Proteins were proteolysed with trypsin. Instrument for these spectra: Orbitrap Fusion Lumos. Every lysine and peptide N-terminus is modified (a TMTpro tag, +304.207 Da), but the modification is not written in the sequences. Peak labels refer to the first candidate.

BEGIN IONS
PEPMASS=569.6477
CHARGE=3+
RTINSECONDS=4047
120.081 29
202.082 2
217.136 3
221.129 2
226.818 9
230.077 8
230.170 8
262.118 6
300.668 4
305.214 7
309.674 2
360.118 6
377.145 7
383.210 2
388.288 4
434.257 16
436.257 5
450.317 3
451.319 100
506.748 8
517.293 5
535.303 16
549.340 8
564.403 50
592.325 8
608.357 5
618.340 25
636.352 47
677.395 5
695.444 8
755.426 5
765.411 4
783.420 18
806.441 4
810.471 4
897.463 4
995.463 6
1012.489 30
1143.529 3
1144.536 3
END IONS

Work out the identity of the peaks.
ion	m/z
y1+ +K	451.319
y2+ +I	564.403
y3+ +M	695.444
y4+ +D	810.471
b1+ +Q[Deamidated]	434.257
b2+ +T	535.303
b3+ +T	636.352
b4+ +F	783.420
b5+ +N	897.463
b6+ +D	1012.489
b7+ +M	1143.529
b2-H2O+	517.293
b3-H2O+	618.340
b4-H2O+	765.411
b6-NH3+	995.463
a3+	608.357
a4+	755.426
int ND-CO	202.082
int ND	230.077
int FN	262.118
int FND	377.145
immonium F	120.081
cleaved tag	305.214
b7+ M+1	1144.536

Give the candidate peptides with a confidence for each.
Q[Deamidated]TTFNDMIK
Match probability: 99%